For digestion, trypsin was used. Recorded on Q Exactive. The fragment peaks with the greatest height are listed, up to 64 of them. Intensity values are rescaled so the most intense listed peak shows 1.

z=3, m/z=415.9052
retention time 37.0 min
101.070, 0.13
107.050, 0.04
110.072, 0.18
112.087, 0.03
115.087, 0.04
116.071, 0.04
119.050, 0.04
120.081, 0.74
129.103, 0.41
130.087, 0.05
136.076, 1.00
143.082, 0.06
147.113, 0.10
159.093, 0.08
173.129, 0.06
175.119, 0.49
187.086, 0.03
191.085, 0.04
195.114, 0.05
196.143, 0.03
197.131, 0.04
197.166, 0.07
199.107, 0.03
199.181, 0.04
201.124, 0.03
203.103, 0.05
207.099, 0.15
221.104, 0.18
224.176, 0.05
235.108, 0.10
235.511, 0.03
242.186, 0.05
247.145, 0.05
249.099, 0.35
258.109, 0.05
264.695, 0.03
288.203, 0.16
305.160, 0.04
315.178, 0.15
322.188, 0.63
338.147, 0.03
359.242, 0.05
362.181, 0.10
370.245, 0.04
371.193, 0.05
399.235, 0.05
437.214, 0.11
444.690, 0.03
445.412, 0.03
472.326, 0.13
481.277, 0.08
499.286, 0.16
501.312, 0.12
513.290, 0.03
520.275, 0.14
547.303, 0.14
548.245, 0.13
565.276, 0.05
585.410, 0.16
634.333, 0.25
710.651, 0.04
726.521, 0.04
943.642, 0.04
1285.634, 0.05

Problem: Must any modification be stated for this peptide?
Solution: Nope.

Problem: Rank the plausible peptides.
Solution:
* KLQELSMQIR, probability 99%

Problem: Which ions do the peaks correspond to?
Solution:
imm(Q)	101.070
imm(R-NH3)	112.087
y1	175.119
b2-H2O	224.176
b2	242.186
y2	288.203
b3	370.245
y3-NH3	399.235
b4-H2O	481.277
b4	499.286
y4	547.303
y5	634.333